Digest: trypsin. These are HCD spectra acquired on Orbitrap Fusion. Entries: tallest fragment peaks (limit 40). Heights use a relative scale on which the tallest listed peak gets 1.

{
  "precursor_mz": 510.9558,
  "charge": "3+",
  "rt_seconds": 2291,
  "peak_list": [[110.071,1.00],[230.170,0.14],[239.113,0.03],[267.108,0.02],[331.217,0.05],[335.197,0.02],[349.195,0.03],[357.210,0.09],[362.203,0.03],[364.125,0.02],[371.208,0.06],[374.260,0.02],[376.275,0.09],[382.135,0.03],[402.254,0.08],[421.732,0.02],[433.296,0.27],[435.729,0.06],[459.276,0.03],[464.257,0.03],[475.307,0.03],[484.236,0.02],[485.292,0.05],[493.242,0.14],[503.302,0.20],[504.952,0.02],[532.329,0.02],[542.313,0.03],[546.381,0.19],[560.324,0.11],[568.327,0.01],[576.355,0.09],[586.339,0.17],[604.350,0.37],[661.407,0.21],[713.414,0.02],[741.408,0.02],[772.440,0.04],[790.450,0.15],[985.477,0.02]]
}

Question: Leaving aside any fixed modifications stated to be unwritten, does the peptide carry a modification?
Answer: Yes. Modification entry: a TMT 6/10/11-plex tag on the N-terminus and a TMT 6/10/11-plex tag on K10.

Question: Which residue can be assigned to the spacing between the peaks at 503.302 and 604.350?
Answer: The residue mass of threonine (T) is 101.048, which matches the gap of 101.048.

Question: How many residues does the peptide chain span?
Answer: A total of 10 residues.

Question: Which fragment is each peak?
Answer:
376.275	y1 +K(+229.16)
433.296	y2 +G
546.381	y3 +L
661.407	y4 +D
790.450	y5 +E
464.257	y6(2+) +H
331.217	b1 +(+229.16)-T
402.254	b2 +A
503.302	b3 +T
604.350	b4 +T
741.408	b5 +H
371.208	b5(2+)
435.729	b6(2+) +E
985.477	b7 +D
493.242	b7(2+)
772.440	y5-H2O
485.292	b3-H2O
586.339	b4-H2O
362.203	b5-H2O(2+)
484.236	b7-H2O(2+)
374.260	a2
475.307	a3
576.355	a4
713.414	a5
504.952	precursor-H2O(3+)
239.113	internal-TH
267.108	internal-HE
364.125	internal-HED-H2O
382.135	internal-HED
110.071	immonium H
230.170	tag ion

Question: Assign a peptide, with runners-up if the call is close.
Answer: (+229.16)-TATTHEDLGK(+229.16)
Match probability: 99%